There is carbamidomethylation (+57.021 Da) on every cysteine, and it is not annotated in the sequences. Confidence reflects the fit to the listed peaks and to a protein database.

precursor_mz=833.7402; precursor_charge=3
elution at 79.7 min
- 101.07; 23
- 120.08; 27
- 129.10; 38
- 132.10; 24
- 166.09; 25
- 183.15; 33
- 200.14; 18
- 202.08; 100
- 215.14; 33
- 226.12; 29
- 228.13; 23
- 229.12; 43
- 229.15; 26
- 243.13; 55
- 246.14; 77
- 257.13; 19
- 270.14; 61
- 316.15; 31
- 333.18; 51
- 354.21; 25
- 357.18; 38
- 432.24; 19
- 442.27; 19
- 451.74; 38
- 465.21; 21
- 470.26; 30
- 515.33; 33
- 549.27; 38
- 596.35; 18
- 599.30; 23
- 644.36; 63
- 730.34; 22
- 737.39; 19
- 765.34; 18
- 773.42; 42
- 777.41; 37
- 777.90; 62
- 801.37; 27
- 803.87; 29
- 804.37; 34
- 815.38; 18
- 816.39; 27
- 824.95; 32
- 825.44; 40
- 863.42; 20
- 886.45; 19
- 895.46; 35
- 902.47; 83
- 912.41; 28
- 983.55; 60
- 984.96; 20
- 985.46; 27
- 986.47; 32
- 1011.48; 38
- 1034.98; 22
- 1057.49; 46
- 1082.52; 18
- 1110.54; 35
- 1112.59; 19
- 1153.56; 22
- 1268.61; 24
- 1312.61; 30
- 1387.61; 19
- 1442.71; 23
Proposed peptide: LEAGVEMAGQAPSQEDRAQVVSNL
Reliability: 99%
Other candidates: n/a
Modified residues: none | Molecular formula: C103H171N31O39S | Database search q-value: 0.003 | Observed mass: 2498.199 Da | Order not fixed by the main ion series: L1-E2, A3-V5, G9-Q10, P12-Q19
Annotated peaks: 246.14 is y2+ | 243.13 is b2+ | 333.18 is y3+ | 1057.49 is b11+ | 229.12 is y2-NH3+ | 357.18 is int(EAGV) | 215.14 is a2+ | 986.47 is b10+ | 316.15 is y3-NH3+ | 470.26 is b5+ | 912.41 is b18-NH3++ | 801.37 is b8+ | 985.46 is b19++ M+1 | 132.10 is y1+ | 101.07 is immonium Q | 228.13 is y2-H2O+ | 1442.71 is y13+ | 599.30 is b6+ | 730.34 is b7+ | 984.96 is b19++ | 442.27 is a5+ | 257.13 is int(AGQ) | 432.24 is y4+

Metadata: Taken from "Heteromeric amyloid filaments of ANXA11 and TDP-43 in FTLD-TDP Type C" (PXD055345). The sample originates from Homo sapiens. Sarkosyl-insoluble filaments were extracted from cortex of individuals with FTLD-TDP Type C and analysed by chymotryptic peptide mass spectrometry. The aim was to identify the proteins that make up the filaments, including ANXA11 together with TDP-43. Runs are STAGE-tip peptide fractions from two individuals. Experimental condition: material: prefrontal cortex, sarkosyl-insoluble filament extract; clinical group: FTLD-TDP type C; extract: sarkosyl-insoluble, chymotrypsin digest; fraction: 2. Digestion enzyme: chymotrypsin. Mass spectrometer: Q Exactive Plus. Fragmentation method: HCD.